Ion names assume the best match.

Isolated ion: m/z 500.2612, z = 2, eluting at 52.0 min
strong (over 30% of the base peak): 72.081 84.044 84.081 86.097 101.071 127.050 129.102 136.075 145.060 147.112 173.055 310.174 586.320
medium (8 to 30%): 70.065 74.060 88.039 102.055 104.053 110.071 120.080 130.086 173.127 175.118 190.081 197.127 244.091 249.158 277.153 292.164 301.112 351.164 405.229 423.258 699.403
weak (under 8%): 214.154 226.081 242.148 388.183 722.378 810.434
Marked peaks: 147.112 is y1 +K | 310.174 is y2 +Y | 423.258 is y3 +I | 586.320 is y4 +Y | 699.403 is y5 +I | 173.055 is b2 +GD | 301.112 is b3 +Q | 129.102 is y1-H2O | 130.086 is y1-NH3 | 292.164 is y2-H2O | 810.434 is y6-NH3 | 145.060 is a2 | 214.154 is int. QI-CO | 242.148 is int. QI | 244.091 is int. DQ | 249.158 is int. IY-CO | 277.153 is int. IY | 84.044 is Imm-Q-NH3 | 84.081 is Imm-K-NH3 | 86.097 is Imm-L/I | 88.039 is Imm-D | 101.071 is Imm-Q | 136.075 is Imm-Y
Rank 1: GDQIYIYK
Probability correct: 99%
Also possible: none close
Modified residues: none
Elemental formula: C47H70N10O14
Error: +0.5 ppm
Intensity explained: 73%
Backbone bonds with an ion: 6 of 7
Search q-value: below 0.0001
Source protein: Hemopexin (hpxb, A0A671UCQ0)

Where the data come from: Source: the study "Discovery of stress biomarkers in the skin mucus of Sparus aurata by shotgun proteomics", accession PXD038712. Sample: Sparus aurata. The sample: material: skin mucus; treatment: hypoxia. Proteolytic enzyme: trypsin. MS instrument: Q Exactive.